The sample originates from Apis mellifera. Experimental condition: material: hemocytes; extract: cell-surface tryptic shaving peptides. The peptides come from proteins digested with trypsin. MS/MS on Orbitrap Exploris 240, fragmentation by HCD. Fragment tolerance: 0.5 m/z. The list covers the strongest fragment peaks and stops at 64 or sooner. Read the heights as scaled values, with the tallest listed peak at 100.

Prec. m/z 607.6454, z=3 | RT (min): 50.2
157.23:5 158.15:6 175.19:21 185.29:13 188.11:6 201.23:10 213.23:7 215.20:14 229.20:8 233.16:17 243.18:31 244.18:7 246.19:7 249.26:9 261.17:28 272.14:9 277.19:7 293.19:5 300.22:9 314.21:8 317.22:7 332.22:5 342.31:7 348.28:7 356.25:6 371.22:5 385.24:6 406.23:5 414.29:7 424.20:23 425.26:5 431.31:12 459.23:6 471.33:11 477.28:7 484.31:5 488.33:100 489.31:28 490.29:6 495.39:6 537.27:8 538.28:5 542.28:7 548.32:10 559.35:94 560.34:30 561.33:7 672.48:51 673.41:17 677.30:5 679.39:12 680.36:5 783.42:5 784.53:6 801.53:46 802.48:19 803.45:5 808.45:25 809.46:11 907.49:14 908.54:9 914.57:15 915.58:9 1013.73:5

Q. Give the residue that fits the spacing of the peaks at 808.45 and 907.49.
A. The separation is 99.04, consistent with valine (V) at residue mass 99.07.

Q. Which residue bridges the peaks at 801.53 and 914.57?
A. The spacing comes out at 113.04. That corresponds to leucine or isoleucine (L/I), residue mass 113.08.

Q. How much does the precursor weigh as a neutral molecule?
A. 1819.914 Da, found by subtracting 1.00728 from the m/z and multiplying the difference by 3.

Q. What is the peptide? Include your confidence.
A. MEYLAAEVLELAGNAAR [firm, 99%]

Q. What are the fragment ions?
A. 488.33 y5, 559.35 y6, 672.48 y7, 801.53 y8, 243.18 b2-H2O, 560.34 y6 isotope, 261.17 b2, 489.31 y5 isotope, 808.45 b7, 424.20 b3, 175.19 y1, 802.48 y8 isotope, 233.16 a2, 673.41 y7 isotope, 914.57 y9, 907.49 b8, 431.31 y4, 679.39 b6, 809.46 b7 isotope, 471.33 y5-NH3, 915.58 y9 isotope, 300.22 y3-NH3, 908.54 b8 isotope, 229.20 y2-NH3, 537.27 b4, 317.22 y3, 414.29 y4-NH3, 246.19 y2, 158.15 y1-NH3, 157.23 y1-H2O, 406.23 b3-H2O, 680.36 b6 isotope, 1013.73 y10, 425.26 b3 isotope

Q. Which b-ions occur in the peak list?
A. b2, b3, b4, b6, b7 and b8.

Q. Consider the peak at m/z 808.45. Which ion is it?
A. The signal at m/z 808.45 is annotated b7: the first 7 residues (MEYLAAE), charge 1+.

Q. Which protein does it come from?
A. Histone H2A (LOC552322, A0A7M7RBN6), residues 55 to 71; the same sequence is also encoded elsewhere (other genes: 4).

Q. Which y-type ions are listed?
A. y1, y2, y3, y4, y5, y6, y7, y8, y9 and y10.